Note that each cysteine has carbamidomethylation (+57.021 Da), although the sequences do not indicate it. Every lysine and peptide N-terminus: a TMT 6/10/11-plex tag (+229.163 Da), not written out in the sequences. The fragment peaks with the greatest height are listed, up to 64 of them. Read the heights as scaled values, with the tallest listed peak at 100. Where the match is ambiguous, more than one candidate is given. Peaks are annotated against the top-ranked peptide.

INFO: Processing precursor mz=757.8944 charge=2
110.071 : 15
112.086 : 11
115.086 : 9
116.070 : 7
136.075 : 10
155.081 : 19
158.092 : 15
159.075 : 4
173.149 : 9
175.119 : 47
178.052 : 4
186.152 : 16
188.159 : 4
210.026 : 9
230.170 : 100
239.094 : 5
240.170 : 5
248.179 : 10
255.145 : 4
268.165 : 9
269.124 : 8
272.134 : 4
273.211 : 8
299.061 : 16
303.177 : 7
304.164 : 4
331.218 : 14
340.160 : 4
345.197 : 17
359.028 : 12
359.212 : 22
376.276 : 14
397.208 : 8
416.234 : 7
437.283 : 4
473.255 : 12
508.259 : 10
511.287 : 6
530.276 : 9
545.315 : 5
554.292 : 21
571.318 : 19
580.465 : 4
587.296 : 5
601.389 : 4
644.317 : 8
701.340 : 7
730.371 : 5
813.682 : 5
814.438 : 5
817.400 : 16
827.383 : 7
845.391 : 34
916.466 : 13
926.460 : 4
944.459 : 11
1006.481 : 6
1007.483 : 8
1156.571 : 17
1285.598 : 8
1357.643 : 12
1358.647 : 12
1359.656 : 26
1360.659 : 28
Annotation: 175.119 (y1 +R), 304.164 (y2 +E), 571.318 (y5 +PGI), 814.438 (y8 +GSV), 1156.571 (y14), 359.212 (b1 +Q(+0.98)), 416.234 (b2 +G), 473.255 (b3 +G), 530.276 (b4 +G), 587.296 (b5 +G), 644.317 (b6 +G), 701.340 (b7 +G), 845.391 (b9 +GS), 944.459 (b10 +V), 158.092 (y1-NH3), 554.292 (y5-NH3), 827.383 (b9-H2O), 926.460 (b10-H2O), 331.218 (a1), 817.400 (a9), 916.466 (a10), 268.165 (int. PGI), 397.208 (int. PGIE), 112.086 (R-NH3 immonium), 230.170 (intact tag)
Sequence: Q(+0.98)GGGGGGGSVPGIER (99%)
Modified residues: deamidation on Q1; Molecular formula: C59[13C]4H104N19[15N]O23; Calculated mass: 1513.7688 Da; Mass error: +3.6 ppm; Matched intensity: 54%; Protein: Heterogeneous nuclear ribonucleoprotein M (HNRNPM, P52272); Protein positions: 389-403; Precursor neutral mass: 1513.774 Da; Residues the ladder does not order: G8-S9, P11-I13

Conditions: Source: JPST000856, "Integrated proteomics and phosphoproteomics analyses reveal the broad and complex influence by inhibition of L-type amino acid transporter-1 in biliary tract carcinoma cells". Species sampled: Homo sapiens. Sample details: strain: KKU-055; material: biliary tract cancer cells; extract: whole proteome. The enzyme used for digestion was trypsin. The data come from Q Exactive.